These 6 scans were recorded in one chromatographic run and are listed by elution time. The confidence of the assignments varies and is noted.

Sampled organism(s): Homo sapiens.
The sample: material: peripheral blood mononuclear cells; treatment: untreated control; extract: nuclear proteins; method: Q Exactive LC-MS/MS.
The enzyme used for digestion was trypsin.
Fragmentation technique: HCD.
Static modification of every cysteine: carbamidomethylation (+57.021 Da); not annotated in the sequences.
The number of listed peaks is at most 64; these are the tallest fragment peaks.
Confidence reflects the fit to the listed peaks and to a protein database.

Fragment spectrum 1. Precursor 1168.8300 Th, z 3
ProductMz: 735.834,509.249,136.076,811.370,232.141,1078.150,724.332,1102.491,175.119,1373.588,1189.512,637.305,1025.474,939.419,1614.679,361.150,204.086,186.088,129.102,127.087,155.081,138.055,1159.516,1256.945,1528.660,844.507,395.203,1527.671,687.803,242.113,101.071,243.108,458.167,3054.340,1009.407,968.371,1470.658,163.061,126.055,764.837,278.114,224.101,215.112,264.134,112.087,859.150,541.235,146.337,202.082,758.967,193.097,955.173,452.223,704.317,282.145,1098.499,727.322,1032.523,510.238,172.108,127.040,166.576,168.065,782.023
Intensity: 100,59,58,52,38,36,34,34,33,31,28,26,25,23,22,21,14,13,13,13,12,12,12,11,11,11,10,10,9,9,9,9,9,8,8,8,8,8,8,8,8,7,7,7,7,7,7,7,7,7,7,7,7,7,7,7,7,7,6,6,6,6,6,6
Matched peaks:
175.119 y1
232.141 y2
395.203 y3
452.223 y4
509.249 y5
637.305 y6
724.332 y7
811.370 y8
939.419 y9
1102.491 y10
1189.512 y11
1373.588 y13
1470.658 y14
735.834 y14^2
1527.671 y15
1159.516 y23^2
186.088 b2
243.108 b3
727.322 y14-17^2
968.371 b9-17
101.071 a1
215.112 a3
127.087 internal-PG-28
155.081 internal-PG
202.082 internal-SN
224.101 internal-SPG-18
242.113 internal-SPG
264.134 internal-PPS-18
278.114 internal-NY
282.145 internal-PPS
541.235 internal-PGSGQN
112.087 imm(R-17)
136.076 imm(Y)
Putative IDs: {"QGGYSQSNYNSPGSGQNYSGPPSSYQSSQGGYGR isolated at M+1": "75%", "QGGYSQSNYN[Deamidated]SPGSGQNYSGPPSSYQSSQGGYGR": "5%"}
Neutral mass: 3503.468 Da (M+1 peak)

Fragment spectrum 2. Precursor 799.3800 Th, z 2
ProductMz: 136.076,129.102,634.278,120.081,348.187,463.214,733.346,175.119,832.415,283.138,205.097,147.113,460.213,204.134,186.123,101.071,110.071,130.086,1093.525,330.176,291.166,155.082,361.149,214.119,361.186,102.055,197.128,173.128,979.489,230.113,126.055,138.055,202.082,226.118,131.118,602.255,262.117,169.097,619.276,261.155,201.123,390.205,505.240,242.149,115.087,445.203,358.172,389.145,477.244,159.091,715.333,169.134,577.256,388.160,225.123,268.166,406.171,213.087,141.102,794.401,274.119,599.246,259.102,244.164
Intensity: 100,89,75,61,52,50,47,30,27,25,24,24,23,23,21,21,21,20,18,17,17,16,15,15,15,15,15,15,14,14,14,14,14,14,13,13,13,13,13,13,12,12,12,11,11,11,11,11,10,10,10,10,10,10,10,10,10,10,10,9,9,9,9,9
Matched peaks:
147.113 y1
204.134 y2
291.166 y3
348.187 y4
463.214 y5
577.256 y6
634.278 y7
733.346 y8
832.415 y9
979.489 y10
1093.525 y11
205.097 b2
406.171 b4
505.240 b5
619.276 b6
129.102 y1-18
130.086 y1-17
186.123 y2-18
330.176 y4-18
445.203 y5-18
715.333 y8-18
358.172 y8-18^2
274.119 b3-18
388.160 b4-18
389.145 b4-17
602.255 b6-17
477.244 a5
202.082 internal-SN
214.119 internal-NV
259.102 internal-GSN
262.117 internal-NF
361.186 internal-VNF
120.081 imm(F)
Putative IDs: {"FGSNVNFVVGNN[Deamidated]GSGK": "85%"}
Chemical formula: C69H104N20O24 | Bond coverage: 13 of 15 | Neutral mass: 1596.745 Da

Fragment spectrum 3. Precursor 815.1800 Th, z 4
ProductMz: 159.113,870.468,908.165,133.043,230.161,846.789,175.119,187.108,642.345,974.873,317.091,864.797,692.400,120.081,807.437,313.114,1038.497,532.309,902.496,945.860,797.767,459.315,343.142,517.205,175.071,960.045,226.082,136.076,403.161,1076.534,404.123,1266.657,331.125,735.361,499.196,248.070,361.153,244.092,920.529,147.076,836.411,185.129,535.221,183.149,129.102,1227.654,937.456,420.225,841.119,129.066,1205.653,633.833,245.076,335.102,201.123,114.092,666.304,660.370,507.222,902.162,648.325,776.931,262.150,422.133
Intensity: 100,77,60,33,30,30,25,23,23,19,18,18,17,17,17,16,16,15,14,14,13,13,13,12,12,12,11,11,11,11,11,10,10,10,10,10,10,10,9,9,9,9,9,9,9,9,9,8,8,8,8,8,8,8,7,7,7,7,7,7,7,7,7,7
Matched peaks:
175.119 y1
459.315 y3
230.161 y3^2
642.345 y11^2
776.931 y14^2
960.045 y18^2
692.400 y19^3
797.767 y22^3
846.789 y23^3
870.468 y24^3
908.165 y25^3
945.860 y26^3
974.873 y27^3
175.071 b2
335.102 b3
422.133 b4
535.221 b5
1266.657 y11-17
633.833 y11-17^2
317.091 b3-18
404.123 b4-18
517.205 b5-18
147.076 a2
507.222 a5
185.129 internal-IA
201.123 internal-SL
245.076 internal-ED
248.070 internal-SC
343.142 internal-CSL-18
361.153 internal-CSL
120.081 imm(F)
133.043 imm(C(cam))
Putative IDs: {"SSCSLIAFNSDRPGVLGIVPLQGQGEDKRR isolated at M+1": "90%"}
Chemical formula: C138H230N44O45S | Bond coverage: 13 of 29 | Neutral mass: 3256.691 Da (M+1 peak)

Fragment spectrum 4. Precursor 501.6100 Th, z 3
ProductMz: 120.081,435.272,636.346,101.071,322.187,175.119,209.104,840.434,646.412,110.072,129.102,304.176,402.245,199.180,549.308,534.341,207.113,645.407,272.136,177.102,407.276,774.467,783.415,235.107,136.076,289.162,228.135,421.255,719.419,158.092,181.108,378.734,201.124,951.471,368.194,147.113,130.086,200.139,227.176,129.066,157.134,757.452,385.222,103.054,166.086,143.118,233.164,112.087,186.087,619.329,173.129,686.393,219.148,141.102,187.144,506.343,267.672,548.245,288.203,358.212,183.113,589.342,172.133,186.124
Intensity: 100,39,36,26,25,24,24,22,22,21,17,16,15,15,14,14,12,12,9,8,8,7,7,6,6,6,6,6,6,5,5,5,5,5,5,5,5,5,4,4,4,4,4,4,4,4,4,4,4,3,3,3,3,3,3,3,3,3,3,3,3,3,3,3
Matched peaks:
175.119 y1
289.162 y2
402.245 y3
636.346 y5
783.415 y6
840.434 y7
209.104 b2
322.187 b3
435.272 b4
534.341 b5
267.672 b5^2
719.419 b7
158.092 y1-17
272.136 y2-17
385.222 y3-17
951.471 y8-17
304.176 b3-18
181.108 a2
407.276 a4
506.343 a5
186.087 internal-QG
199.180 internal-LI-28
200.139 internal-VQ-28
207.113 internal-FS-28
227.176 internal-LI
228.135 internal-VQ
235.107 internal-FS
101.071 imm(Q)
110.072 imm(H)
112.087 imm(R-17)
120.081 imm(F)
Putative IDs: {"HALIVQGFSFLNR isolated at M+1": "70%", "HALIVQ[Deamidated]GFSFLNR": "20%"}
Deamidation and a 13C precursor both add about 1 Da.
Neutral mass: 1501.808 Da (M+1 peak)

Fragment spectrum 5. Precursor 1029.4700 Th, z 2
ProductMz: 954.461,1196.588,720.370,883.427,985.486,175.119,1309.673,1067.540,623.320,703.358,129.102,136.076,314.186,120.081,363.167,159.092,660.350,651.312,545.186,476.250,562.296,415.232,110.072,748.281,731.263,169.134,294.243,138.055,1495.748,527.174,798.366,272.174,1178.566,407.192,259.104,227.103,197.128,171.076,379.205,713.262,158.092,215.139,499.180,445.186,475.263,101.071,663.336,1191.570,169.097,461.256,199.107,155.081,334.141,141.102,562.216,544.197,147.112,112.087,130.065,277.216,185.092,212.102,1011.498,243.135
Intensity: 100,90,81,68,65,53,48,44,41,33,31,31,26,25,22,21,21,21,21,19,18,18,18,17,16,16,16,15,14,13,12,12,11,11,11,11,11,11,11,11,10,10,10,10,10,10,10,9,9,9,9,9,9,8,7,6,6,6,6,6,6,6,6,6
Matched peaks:
175.119 y1
475.263 y5
562.296 y6
663.336 y7
720.370 y8
883.427 y9
954.461 y10
1067.540 y11
1196.588 y12
1309.673 y13
1495.748 y14
562.216 b6
748.281 b7
158.092 y1-17
314.186 y3-17
1178.566 y12-18
171.076 b2-18
544.197 b6-18
545.186 b6-17
731.263 b7-17
215.139 internal-IE-28
243.135 internal-IE
259.104 internal-SGN
445.186 internal-SGNW
112.087 imm(R-17)
136.076 imm(Y)
159.092 imm(W)
Putative IDs: {"TSDSGNWIEIAYGTSSGGVR isolated at M+1": "90%"}
Chemical formula: C87H133N25O33 | Bond coverage: 11 of 19 | Neutral mass: 2056.925 Da (M+1 peak)

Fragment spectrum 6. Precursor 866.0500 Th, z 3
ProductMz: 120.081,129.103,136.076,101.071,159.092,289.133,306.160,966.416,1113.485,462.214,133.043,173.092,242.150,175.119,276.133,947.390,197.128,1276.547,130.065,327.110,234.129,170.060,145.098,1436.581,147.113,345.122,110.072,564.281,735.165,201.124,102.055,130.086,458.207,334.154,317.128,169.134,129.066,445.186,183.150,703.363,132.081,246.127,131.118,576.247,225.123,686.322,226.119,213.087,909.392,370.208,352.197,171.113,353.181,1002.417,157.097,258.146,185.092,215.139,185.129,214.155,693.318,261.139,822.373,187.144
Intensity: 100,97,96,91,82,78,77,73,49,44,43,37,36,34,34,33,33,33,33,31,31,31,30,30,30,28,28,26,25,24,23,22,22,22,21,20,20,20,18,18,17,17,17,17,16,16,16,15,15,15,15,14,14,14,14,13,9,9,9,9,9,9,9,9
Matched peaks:
147.113 y1
564.281 y4
693.318 y5
822.373 y6
909.392 y7
966.416 y8
1113.485 y9
1276.547 y10
1436.581 y11
947.390 y15^2
334.154 b2
462.214 b3
703.363 b5
129.103 y1-18
130.086 y1-17
258.146 y2-18
1002.417 y16-18^2
445.186 b3-17
686.322 b5-17
306.160 a2
157.097 internal-PS-28
185.092 internal-PS
214.155 internal-QL-28
226.119 internal-QP
242.150 internal-QL
261.139 internal-CK-28
276.133 internal-FQ
289.133 internal-CK
327.110 internal-PSC-18
345.122 internal-PSC
370.208 internal-QLQ
458.207 internal-PSCL
101.071 imm(Q)
102.055 imm(E)
120.081 imm(F)
133.043 imm(C(cam))
136.076 imm(Y)
159.092 imm(W)
Putative IDs: {"WFQLQPSCLCYFGSEECKEK": "99%"}
Chemical formula: C115H166N28O35S3 | Bond coverage: 12 of 19 | Neutral mass: 2595.128 Da